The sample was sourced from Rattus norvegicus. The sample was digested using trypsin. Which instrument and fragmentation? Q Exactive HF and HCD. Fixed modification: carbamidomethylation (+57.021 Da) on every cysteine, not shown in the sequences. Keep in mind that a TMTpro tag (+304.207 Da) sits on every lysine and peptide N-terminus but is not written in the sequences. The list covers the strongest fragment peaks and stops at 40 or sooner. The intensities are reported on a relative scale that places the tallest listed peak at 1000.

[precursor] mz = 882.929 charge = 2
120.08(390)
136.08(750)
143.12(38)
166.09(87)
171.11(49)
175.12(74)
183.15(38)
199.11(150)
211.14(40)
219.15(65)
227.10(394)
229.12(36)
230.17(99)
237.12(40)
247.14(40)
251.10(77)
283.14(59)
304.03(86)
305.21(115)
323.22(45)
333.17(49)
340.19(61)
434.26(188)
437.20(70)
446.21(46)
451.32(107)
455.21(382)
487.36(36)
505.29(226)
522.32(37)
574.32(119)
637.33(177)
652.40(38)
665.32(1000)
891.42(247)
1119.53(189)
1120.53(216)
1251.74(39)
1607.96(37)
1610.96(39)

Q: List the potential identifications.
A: EACPELDYFVAF
Confidence: almost certain, 99%

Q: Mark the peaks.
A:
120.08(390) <immonium F>
136.08(750) <immonium Y>
143.12(38) <internal VA-CO>
166.09(87) <y1>
171.11(49) <internal VA>
175.12(74) <?>
183.15(38) <?>
199.11(150) <internal PE-CO>
211.14(40) <?>
219.15(65) <internal FV-CO>
227.10(394) <internal PE>
229.12(36) <internal LD>
230.17(99) <?>
237.12(40) <y2>
247.14(40) <internal FV>
251.10(77) <?>
283.14(59) <?>
304.03(86) <?>
305.21(115) <tag ion>
323.22(45) <?>
333.17(49) <?>
340.19(61) <internal PEL>
434.26(188) <b1>
437.20(70) <?>
446.21(46) <?>
451.32(107) <?>
455.21(382) <internal PELD>
487.36(36) <?>
505.29(226) <b2>
522.32(37) <?>
574.32(119) <?>
637.33(177) <a3>
652.40(38) <?>
665.32(1000) <b3>
891.42(247) <b5>
1119.53(189) <b7>
1120.53(216) <b7 M+1>
1251.74(39) <?>
1607.96(37) <?>
1610.96(39) <?>

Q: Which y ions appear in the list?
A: y1 and y2.

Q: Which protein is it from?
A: Fatty acid synthase (Fasn, P12785), residues 2002 to 2013.

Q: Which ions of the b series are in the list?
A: b1, b2, b3, b5 and b7.

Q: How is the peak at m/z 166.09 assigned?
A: m/z 166.09 represents y1, namely the last residue (F), charge 1+.